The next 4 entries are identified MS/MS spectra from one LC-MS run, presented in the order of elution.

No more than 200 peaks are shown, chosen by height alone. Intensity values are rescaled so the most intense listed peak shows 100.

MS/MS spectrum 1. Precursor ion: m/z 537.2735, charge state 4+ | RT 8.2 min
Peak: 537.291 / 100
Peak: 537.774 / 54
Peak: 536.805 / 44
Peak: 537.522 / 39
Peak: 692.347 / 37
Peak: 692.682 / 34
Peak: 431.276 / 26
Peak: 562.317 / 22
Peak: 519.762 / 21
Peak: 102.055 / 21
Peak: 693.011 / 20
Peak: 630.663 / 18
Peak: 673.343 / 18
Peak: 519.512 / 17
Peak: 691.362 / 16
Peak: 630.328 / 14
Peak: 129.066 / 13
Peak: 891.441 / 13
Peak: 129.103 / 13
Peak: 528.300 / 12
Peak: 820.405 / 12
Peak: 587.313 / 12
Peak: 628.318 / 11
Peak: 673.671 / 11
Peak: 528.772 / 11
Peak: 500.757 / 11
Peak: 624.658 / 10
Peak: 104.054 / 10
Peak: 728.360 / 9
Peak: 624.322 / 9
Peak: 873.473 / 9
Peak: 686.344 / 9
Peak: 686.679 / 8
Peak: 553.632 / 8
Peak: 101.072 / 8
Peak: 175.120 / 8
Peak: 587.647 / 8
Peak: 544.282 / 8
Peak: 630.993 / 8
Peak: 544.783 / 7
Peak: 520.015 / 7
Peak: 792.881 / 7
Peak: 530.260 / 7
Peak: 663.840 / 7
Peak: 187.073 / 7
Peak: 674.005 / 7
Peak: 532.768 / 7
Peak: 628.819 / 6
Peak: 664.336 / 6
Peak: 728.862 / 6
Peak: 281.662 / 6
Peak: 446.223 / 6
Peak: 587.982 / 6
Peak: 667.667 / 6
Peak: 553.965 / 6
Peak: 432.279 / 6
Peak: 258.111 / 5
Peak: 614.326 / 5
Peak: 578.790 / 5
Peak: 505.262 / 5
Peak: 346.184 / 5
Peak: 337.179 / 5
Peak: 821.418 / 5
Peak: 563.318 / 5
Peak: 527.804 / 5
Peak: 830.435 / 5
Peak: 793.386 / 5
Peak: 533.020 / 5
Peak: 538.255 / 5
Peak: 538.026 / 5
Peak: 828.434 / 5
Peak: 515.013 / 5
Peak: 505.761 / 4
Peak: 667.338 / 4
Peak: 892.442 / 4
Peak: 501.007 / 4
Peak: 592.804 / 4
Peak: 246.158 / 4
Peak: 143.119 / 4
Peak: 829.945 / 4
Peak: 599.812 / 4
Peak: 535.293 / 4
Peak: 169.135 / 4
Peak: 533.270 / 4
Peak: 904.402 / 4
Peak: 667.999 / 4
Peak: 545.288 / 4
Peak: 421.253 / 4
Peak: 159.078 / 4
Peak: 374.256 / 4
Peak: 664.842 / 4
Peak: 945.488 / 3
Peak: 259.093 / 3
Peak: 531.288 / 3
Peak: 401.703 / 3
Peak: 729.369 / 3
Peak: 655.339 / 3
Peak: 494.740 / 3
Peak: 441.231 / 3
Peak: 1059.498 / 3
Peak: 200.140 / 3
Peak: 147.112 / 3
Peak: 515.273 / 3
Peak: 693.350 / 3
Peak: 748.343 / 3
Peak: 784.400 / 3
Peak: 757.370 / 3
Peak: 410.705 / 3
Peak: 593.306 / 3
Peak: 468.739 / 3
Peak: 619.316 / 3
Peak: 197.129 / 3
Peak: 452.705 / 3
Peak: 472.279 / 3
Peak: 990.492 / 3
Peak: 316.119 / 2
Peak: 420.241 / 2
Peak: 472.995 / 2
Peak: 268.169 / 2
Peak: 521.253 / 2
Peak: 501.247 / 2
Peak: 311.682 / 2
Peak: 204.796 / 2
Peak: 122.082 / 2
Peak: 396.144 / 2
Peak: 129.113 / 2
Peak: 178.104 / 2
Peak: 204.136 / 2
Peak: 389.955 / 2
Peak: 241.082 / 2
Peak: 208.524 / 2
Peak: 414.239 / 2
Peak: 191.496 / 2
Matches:
1. AGEETGKRTEPVAEEMGKAR [0.99]
Assignments: 175.120 -> y1, 246.158 -> y2, 374.256 -> y3, 431.276 -> y4, 562.317 -> y5, 281.662 -> y5^2+, 691.362 -> y6, 346.184 -> y6^2+, 820.405 -> y7, 410.705 -> y7^2+, 891.441 -> y8, 446.223 -> y8^2+, 544.282 -> y10^2+, 829.945 -> y15^2+, 553.632 -> y15^3+, 587.313 -> y16^3+, 630.328 -> y17^3+, 472.995 -> y17^4+, 673.343 -> y18^3+, 692.347 -> y19^3+, 519.512 -> y19^4+, 129.066 -> b2, 258.111 -> b3, 1059.498 -> b10, 530.260 -> b10^2+, 578.790 -> b11^2+, 628.318 -> b12^2+, 663.840 -> b13^2+, 728.360 -> b14^2+, 792.881 -> b15^2+, 337.179 -> y6-18^2+, 401.703 -> y7-18^2+, 821.418 -> y15-17^2+, 521.253 -> b10-18^2+, 619.316 -> b12-18^2+, 101.072 -> a2, 532.768 -> p-18^4+, 533.020 -> p-17^4+, 159.078 -> internal TG, 169.135 -> internal PV-28, 187.073 -> internal GE, 197.129 -> internal PV, 200.140 -> internal KA, 241.082 -> internal EE-18, 259.093 -> internal EE, 268.169 -> internal PVA, 316.119 -> internal GEE, 102.055 -> immonium E, 104.054 -> immonium M, 129.113 -> immonium R, 432.279 -> y4 isotope, 519.762 -> y19^4+ isotope, 520.015 -> y19^4+ 2nd isotope, 533.270 -> p-17^4+ isotope, 544.783 -> y10^2+ isotope, 545.288 -> y10^2+ 2nd isotope, 553.965 -> y15^3+ isotope, 563.318 -> y5 isotope, 587.647 -> y16^3+ isotope, 587.982 -> y16^3+ 2nd isotope, 628.819 -> b12^2+ isotope, 630.663 -> y17^3+ isotope, 630.993 -> y17^3+ 2nd isotope, 664.336 -> b13^2+ isotope, 664.842 -> b13^2+ 2nd isotope, 673.671 -> y18^3+ isotope, 674.005 -> y18^3+ 2nd isotope, 692.682 -> y19^3+ isotope, 693.011 -> y19^3+ 2nd isotope, 693.350 -> y19^3+ 3rd isotope, 728.862 -> b14^2+ isotope, 729.369 -> b14^2+ 2nd isotope, 793.386 -> b15^2+ isotope, 892.442 -> y8 isotope

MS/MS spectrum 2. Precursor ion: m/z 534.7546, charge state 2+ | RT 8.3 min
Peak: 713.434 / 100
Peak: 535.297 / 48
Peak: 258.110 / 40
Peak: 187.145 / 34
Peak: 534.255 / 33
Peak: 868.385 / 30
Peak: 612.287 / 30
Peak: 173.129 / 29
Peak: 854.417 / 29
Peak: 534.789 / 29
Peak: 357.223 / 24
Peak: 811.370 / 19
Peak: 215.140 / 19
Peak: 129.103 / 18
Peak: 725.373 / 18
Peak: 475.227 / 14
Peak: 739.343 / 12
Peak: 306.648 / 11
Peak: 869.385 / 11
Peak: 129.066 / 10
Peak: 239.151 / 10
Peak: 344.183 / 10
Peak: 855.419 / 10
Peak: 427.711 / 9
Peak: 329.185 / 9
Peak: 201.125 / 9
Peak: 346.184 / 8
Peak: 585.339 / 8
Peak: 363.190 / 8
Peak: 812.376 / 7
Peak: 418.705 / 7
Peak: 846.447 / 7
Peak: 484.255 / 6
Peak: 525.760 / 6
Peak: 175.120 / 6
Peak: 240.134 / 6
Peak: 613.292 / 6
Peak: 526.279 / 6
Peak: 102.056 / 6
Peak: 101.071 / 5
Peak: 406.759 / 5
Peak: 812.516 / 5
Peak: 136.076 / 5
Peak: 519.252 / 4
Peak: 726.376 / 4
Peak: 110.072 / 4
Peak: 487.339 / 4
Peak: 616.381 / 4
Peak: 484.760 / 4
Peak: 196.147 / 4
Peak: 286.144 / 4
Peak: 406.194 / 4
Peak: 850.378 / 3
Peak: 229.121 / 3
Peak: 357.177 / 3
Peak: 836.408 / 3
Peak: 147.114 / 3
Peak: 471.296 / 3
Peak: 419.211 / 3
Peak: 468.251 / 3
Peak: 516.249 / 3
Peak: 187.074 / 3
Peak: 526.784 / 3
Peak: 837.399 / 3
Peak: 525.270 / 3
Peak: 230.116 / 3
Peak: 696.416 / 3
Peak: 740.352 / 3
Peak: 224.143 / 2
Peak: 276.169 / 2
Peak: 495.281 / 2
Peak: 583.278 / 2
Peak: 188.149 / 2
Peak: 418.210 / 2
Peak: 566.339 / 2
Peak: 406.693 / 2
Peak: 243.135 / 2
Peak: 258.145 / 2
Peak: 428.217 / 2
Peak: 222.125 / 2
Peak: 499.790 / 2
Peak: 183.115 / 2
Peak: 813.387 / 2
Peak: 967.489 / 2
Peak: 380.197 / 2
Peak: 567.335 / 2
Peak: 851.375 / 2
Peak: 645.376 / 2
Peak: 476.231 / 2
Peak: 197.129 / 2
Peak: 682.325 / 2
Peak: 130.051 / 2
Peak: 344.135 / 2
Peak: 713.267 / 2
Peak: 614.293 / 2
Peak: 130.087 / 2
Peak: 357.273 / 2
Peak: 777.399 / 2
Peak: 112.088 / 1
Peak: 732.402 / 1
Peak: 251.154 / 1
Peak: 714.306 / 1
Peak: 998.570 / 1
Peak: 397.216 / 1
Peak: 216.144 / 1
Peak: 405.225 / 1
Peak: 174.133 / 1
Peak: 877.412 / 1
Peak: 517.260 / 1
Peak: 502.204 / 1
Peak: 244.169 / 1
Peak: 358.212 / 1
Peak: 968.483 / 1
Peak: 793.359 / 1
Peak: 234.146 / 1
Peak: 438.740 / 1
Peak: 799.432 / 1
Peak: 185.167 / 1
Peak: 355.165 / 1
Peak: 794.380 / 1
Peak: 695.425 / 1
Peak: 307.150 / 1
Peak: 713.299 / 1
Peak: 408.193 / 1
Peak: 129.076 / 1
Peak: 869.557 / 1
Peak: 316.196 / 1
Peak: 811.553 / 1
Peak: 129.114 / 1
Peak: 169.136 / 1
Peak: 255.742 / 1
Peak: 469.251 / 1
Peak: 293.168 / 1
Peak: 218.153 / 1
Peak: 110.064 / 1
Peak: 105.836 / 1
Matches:
1. TVEGYTNER [0.99]
Assignments: 175.120 -> y1, 418.210 -> y3, 519.252 -> y4, 682.325 -> y5, 739.343 -> y6, 868.385 -> y7, 201.125 -> b2, 850.378 -> y7-18, 475.227 -> y8-18^2+, 183.115 -> b2-18, 173.129 -> a2, 525.760 -> p-18^2+, 102.056 -> immonium E, 112.088 -> immonium R-17, 129.114 -> immonium R, 136.076 -> immonium Y, 174.133 -> a2 isotope, 740.352 -> y6 isotope, 851.375 -> y7-18 isotope, 869.385 -> y7 isotope
Likely also present: AGEVPEAIRK, charge 2, m/z 535.31; its peaks: 129.066 -> b2, 147.114 -> y1, 258.110 -> b3, 357.177 -> b4, 487.339 -> y4, 583.278 -> b6, 616.381 -> y5, 713.434 -> y6, 998.570 -> y9

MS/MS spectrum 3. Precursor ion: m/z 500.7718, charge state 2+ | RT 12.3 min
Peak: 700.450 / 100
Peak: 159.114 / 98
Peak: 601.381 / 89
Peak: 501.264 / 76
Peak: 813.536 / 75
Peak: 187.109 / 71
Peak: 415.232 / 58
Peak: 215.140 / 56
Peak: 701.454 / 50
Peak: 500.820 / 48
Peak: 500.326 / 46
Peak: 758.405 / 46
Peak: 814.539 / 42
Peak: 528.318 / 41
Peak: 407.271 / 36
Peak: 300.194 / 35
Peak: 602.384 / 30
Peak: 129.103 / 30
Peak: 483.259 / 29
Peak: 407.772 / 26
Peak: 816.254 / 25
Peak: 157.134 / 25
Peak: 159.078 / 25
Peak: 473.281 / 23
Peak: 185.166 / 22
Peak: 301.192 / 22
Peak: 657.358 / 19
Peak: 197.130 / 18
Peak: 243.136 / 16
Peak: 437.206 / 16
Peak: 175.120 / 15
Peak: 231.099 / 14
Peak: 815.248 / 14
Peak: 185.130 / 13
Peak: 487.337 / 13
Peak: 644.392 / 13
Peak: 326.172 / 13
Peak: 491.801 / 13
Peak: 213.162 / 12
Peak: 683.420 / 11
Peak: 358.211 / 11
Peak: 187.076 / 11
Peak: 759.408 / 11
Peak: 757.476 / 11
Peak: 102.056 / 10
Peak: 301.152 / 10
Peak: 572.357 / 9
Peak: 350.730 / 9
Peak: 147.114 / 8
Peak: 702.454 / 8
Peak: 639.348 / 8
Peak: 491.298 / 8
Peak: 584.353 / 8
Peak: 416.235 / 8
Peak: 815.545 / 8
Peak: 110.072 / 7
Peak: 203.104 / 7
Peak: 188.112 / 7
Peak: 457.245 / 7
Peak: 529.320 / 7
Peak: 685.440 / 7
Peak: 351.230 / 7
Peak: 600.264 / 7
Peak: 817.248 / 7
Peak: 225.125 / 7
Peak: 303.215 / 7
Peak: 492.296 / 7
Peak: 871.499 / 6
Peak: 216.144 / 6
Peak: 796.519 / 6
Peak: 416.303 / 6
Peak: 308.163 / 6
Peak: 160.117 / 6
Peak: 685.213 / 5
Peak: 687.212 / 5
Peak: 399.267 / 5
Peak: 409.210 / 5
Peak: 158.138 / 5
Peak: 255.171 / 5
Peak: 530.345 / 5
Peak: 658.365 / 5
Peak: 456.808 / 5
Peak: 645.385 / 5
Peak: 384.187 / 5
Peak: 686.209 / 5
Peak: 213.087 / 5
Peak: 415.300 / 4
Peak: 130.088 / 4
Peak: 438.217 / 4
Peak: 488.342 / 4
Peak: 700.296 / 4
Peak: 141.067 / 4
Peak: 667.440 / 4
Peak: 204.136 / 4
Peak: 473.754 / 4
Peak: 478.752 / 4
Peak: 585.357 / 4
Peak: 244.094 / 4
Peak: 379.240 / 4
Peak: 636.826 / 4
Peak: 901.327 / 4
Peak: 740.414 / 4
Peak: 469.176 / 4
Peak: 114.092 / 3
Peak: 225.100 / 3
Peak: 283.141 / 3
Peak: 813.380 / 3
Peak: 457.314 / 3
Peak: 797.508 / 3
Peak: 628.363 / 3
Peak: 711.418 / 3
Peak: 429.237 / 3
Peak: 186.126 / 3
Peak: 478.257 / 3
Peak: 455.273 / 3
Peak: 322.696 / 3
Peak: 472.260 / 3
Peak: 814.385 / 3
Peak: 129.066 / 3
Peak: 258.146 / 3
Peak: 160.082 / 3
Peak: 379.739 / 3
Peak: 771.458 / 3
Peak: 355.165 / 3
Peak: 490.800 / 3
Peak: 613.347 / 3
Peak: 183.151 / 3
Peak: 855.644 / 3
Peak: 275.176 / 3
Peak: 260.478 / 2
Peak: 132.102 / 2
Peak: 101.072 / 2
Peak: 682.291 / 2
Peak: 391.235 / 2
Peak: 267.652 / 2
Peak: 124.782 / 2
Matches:
1. ELTEIGGPGK [0.99]
Assignments: 147.114 -> y1, 204.136 -> y2, 301.192 -> y3, 358.211 -> y4, 415.232 -> y5, 528.318 -> y6, 657.358 -> y7, 758.405 -> y8, 871.499 -> y9, 243.136 -> b2, 129.103 -> y1-18, 130.088 -> y1-17, 186.126 -> y2-18, 187.109 -> y2-17, 639.348 -> y7-18, 225.125 -> b2-18, 326.172 -> b3-18, 102.056 -> a1, 215.140 -> a2, 188.112 -> y2-17 isotope, 216.144 -> a2 isotope, 416.235 -> y5 isotope, 529.320 -> y6 isotope, 658.365 -> y7 isotope, 759.408 -> y8 isotope
Likely also present: SVIVNALRK, charge 2, m/z 500.32; its peaks: 300.194 -> b3, 303.215 -> y2, 416.303 -> y3, 487.337 -> y4, 601.381 -> y5, 700.450 -> y6, 813.536 -> y7

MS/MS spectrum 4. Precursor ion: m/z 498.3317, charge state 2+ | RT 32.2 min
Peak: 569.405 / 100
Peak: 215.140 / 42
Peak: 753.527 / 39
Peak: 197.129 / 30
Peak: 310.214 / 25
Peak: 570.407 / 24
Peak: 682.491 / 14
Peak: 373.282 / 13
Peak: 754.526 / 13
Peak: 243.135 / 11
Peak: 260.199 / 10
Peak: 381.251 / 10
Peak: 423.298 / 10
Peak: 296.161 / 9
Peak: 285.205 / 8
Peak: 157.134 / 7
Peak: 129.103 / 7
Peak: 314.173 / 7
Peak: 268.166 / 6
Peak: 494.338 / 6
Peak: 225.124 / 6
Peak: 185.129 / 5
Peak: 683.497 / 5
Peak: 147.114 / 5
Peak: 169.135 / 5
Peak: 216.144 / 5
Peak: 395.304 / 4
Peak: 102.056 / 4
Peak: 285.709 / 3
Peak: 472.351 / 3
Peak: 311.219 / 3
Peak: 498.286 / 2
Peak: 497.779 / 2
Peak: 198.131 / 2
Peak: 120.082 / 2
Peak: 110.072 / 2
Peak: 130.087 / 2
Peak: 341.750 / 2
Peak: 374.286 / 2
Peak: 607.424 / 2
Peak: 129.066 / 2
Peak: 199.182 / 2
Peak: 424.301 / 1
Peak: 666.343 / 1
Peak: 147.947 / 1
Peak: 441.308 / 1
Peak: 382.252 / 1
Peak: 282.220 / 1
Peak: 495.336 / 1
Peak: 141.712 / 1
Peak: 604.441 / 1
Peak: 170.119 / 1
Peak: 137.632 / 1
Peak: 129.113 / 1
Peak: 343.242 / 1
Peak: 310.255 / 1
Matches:
1. ELALPVILK [0.99]
Assignments: 147.114 -> y1, 260.199 -> y2, 373.282 -> y3, 472.351 -> y4, 569.405 -> y5, 285.205 -> y5^2+, 682.491 -> y6, 341.750 -> y6^2+, 753.527 -> y7, 243.135 -> b2, 314.173 -> b3, 129.103 -> y1-18, 130.087 -> y1-17, 225.124 -> b2-18, 296.161 -> b3-18, 102.056 -> a1, 215.140 -> a2, 157.134 -> internal LA-28, 169.135 -> internal PV-28, 185.129 -> internal LA, 197.129 -> internal PV, 310.214 -> internal LPV, 381.251 -> internal ALPV, 423.298 -> internal LPVI, 198.131 -> internal PV isotope, 216.144 -> a2 isotope, 285.709 -> y5^2+ isotope, 311.219 -> internal LPV isotope, 374.286 -> y3 isotope, 382.252 -> internal ALPV isotope, 424.301 -> internal LPVI isotope, 570.407 -> y5 isotope, 683.497 -> y6 isotope, 754.526 -> y7 isotope

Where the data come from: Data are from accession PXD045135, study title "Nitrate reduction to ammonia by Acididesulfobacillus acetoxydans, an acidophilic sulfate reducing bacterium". The sample comes from Acididesulfobacillus acetoxydans. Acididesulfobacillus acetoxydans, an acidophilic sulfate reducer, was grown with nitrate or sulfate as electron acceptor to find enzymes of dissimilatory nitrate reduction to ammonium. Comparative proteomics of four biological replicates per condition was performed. Experimental condition: strain: DSM 29876; material: cells; medium: anoxic basal medium with glycerol and yeast extract; time: mid-exponential phase; treatment: nitrate as electron acceptor (20 mM nitrate). Enzymatic digestion was performed using trypsin. These are HCD spectra acquired on Orbitrap Exploris 480.